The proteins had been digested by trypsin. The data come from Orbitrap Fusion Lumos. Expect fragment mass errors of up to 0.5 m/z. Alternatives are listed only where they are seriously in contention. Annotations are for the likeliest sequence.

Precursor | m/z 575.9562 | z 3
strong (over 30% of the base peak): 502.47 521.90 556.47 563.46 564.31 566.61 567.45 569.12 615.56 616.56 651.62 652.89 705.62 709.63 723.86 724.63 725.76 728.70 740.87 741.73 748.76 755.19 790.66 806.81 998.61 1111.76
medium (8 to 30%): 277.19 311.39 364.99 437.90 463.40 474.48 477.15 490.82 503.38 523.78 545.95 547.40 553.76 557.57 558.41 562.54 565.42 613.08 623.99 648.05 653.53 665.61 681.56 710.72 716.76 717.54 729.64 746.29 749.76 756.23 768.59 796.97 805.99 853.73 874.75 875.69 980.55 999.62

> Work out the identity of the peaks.
502.47 y5+ | 615.56 y6+ | 728.70 y7+ | 364.99 y7++ | 725.76 y14++ | 806.81 y15++ | 277.19 b2+ | 653.53 b6+ | 768.59 b7+ | 998.61 b9+ | 1111.76 b10+ | 556.47 b10++ | 613.08 b11++ | 705.62 b13++ | 755.19 b14++ | 790.66 b15++ | 980.55 b9-H2O+ | 490.82 b9-H2O++ | 547.40 b10-H2O++ | 503.38 y5+ 13C | 616.56 y6+ 13C | 729.64 y7+ 13C | 999.62 b9+ 13C

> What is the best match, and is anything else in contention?
IYSSSDDTELLNAVAK - 99%

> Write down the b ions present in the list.
b2, b6, b7, b9, b10, b11, b13, b14 and b15.

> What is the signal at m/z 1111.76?
Ion b10+ is the peak at m/z 1111.76: the first 10 residues (IYSSSDDTEL), charge 1+.